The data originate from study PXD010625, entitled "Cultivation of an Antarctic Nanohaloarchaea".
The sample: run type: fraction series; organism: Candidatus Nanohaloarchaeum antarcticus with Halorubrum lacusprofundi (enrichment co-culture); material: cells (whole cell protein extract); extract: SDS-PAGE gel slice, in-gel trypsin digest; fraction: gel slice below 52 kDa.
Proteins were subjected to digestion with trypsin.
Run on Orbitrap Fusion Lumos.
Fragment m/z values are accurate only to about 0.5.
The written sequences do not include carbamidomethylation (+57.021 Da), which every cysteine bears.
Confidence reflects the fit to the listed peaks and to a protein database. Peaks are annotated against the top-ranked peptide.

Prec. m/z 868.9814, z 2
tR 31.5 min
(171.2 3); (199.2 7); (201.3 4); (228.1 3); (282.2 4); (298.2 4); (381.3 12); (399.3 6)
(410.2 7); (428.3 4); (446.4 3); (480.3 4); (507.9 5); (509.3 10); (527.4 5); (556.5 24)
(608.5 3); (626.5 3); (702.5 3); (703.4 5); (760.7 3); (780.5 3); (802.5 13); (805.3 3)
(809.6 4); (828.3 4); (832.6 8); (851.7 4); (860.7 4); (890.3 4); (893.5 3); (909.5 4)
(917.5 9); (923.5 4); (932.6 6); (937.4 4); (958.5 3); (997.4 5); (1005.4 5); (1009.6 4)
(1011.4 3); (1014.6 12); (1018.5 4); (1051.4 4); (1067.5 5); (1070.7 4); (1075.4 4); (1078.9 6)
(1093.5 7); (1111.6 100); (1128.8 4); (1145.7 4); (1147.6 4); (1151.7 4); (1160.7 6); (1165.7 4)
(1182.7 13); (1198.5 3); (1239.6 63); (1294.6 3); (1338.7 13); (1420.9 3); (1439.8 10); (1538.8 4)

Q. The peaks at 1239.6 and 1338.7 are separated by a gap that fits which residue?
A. It works out to 99.1, which fits valine (V) (residue mass 99.1).

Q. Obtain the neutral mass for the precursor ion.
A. With 1.00728 as the proton mass, (m/z − 1.00728) × 2 = 1735.948 Da.

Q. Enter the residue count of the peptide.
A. A total of 18 residues.

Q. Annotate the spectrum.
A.
446.4: y4
703.4: y7 +GAE
802.5: y8 +V
917.5: y9 +D
1014.6: y10 +P
507.9: y10++
1111.6: y11 +P
556.5: y11++
1182.7: y12 +A
1239.6: y13 +G
1338.7: y14 +V
1439.8: y15 +T
1538.8: y16 +V
199.2: b2 +VV
298.2: b3 +V
399.3: b4 +T
626.5: b7 +VGA
228.1: y2-H2O
428.3: y4-H2O
1093.5: y11-H2O
1165.7: y12-NH3
381.3: b4-H2O
480.3: b5-H2O
608.5: b7-H2O
171.2: a2
527.4: a6

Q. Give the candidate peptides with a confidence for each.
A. VVVTVGAPPDVGAETVAR (very high, 99%)

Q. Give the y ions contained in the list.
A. y4, y7, y8, y9, y10, y11, y12, y13, y14, y15 and y16.

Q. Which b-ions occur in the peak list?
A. b2, b3, b4 and b7.

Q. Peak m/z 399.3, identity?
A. Peak m/z 399.3 -> b4: the first 4 residues (VVVT), charge 1+.

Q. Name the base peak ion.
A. m/z 1111.6 is assigned as y11, that is, the last 11 residues (PPDVGAETVAR), charge 1+.